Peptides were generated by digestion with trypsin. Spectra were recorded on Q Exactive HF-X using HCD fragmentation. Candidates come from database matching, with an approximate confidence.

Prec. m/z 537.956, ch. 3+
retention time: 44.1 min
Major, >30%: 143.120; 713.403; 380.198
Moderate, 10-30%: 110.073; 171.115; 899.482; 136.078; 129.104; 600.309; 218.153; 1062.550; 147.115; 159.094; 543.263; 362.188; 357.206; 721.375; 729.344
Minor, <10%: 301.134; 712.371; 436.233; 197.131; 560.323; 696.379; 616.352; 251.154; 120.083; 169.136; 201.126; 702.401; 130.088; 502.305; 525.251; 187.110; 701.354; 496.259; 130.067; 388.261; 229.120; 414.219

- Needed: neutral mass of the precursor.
  The expression (m/z − 1.00728) × 3 evaluates to 1610.846 Da.

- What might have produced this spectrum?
  AVELHYWPNNGIAK [high]

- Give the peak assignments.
  110.073 [immonium H]; 129.104 [y1-18]; 130.088 [y1-17]; 136.078 [immonium Y]; 143.120 [a2]; 147.115 [y1]; 159.094 [immonium W]; 171.115 [b2]; 201.126 [y2-17]; 218.153 [y2]; 229.120 [internal VE]; 251.154 [internal LH]; 301.134 [internal HY]; 357.206 [y7^2]; 362.188 [internal ELH-18]; 380.198 [internal ELH]; 388.261 [y4]; 414.219 [internal LHY]; 496.259 [internal PNNGI]; 502.305 [y5]; 543.263 [internal ELHY]; 600.309 [y10^2]; 616.352 [y6]; 696.379 [y7-17]; 712.371 [y12-18^2]; 713.403 [y7]; 721.375 [y12^2]; 899.482 [y8]; 1062.550 [y9]

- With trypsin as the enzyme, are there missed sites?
  None.

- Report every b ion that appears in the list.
  b2.

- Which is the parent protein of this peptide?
  GNAT family N-acetyltransferase (MX635_06315, A0AAW8RCP5, Carnobacterium divergens), residues 124 to 137; it is shared, with other genes numbering 1.

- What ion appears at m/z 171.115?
  Ion b2 is the peak at m/z 171.115: the first 2 residues (AV), charge 1+.